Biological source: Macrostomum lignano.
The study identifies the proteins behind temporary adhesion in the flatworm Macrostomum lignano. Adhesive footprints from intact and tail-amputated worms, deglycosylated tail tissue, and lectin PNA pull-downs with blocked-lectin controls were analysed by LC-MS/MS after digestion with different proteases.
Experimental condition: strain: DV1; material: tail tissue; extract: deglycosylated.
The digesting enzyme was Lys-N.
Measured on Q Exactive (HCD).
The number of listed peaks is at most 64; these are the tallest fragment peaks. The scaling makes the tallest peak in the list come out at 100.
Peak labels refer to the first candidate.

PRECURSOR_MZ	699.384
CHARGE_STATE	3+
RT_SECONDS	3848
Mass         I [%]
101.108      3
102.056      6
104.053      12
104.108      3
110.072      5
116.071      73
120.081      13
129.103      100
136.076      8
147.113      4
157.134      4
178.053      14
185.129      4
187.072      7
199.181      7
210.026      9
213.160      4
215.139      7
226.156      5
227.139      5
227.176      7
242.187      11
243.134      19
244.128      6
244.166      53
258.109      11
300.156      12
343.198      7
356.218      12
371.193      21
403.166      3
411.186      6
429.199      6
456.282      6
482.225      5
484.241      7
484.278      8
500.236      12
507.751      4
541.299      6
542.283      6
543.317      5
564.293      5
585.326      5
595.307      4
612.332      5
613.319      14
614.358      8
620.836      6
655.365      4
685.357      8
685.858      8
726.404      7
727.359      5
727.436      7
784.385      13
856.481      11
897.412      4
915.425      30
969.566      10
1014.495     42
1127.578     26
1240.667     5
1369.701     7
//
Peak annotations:
y1	116.07
y2	244.17
y5	543.32
y6	614.36
y7	727.44
y8	856.48
y9	969.57
b2	244.13
b5	541.30
b6	612.33
b7	727.36
b8	784.39
b9	915.43
b10	1014.50
b10^2	507.75
b11	1127.58
b11^2	564.29
b12	1240.67
b12^2	620.84
b13	1369.70
b13^2	685.36
y2-H2O	226.16
y2-NH3	227.14
b4-NH3	411.19
b6-NH3	595.31
b9-H2O	897.41
a1	101.11
internal LA-CO	157.13
internal LA	185.13
internal AD	187.07
internal IL-CO	199.18
internal VI	213.16
internal LE-CO	215.14
internal IL	227.18
internal IK	242.19
internal LE	243.13
internal ADA	258.11
internal LAD	300.16
internal ILE	356.22
internal LADA	371.19
internal DGMV	403.17
internal ELAD	429.20
internal PSLAD	484.24
Imm-E	102.06
Imm-M	104.05
b13^2 iso1	685.86
Best hit: KDPSLADGMVILELADAIKP
Probability: 99%
Other possibilities: none close
Modifications: none | Calculated mass: 2095.1235 Da | Explained intensity: 70% | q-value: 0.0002 | Observed mass: 2095.130 Da